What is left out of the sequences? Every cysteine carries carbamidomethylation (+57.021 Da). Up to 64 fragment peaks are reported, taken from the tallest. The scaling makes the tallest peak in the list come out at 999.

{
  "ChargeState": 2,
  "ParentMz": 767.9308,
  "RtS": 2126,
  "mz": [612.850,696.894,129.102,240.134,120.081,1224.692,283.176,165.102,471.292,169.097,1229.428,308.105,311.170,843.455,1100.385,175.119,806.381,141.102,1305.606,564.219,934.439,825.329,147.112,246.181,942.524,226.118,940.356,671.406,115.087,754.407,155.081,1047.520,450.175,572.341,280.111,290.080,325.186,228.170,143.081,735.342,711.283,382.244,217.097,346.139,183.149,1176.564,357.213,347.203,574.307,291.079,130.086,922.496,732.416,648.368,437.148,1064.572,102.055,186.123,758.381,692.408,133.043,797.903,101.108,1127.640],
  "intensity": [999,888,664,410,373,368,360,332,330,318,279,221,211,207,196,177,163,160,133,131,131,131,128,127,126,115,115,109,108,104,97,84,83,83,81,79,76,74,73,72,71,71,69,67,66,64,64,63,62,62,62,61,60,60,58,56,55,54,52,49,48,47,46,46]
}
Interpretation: AAPAPGKVGDVTPQVK (99%)
Formula: C68H115N19O21
Calculated monoisotopic mass: 1533.8515 Da
Mass error: -2.9 ppm
Backbone bonds with an ion: 12 of 15
Source protein: Treacle protein (TCOF1, Q13428)
Residues: 238-253
Taxon: Homo sapiens
Measured neutral mass: 1533.847 Da
Fragment ions: immonium K = 101.108, a2 = 115.087, y1-H2O = 129.102, y1-NH3 = 130.086, internal AP-CO = 141.102, b2 = 143.081, y1 = 147.112, internal PG = 155.081, internal AP = 169.097, internal GK = 186.123, internal PQ = 226.118, y2-H2O = 228.170, b3 = 240.134, y2 = 246.181, a4 = 283.176, b4 = 311.170, internal PQV = 325.186, y3-NH3 = 357.213, internal PGKV = 382.244, y4 = 471.292, y5 = 572.341, y12^2 = 612.850, y13^2 = 648.368, y6 = 671.406, b8 = 692.408, y14^2 = 696.894, y15^2 = 732.416, y8 = 843.455, y9 = 942.524, b12 = 1064.572, y11 = 1127.640, y12 = 1224.692

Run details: The material is from Homo sapiens. Sample conditions: method: strong cation exchange fractionation; extract: strong cation exchange peptide fraction; fraction: SCX fraction 4. The proteins were cleaved with trypsin. Fragmentation was done with HCD.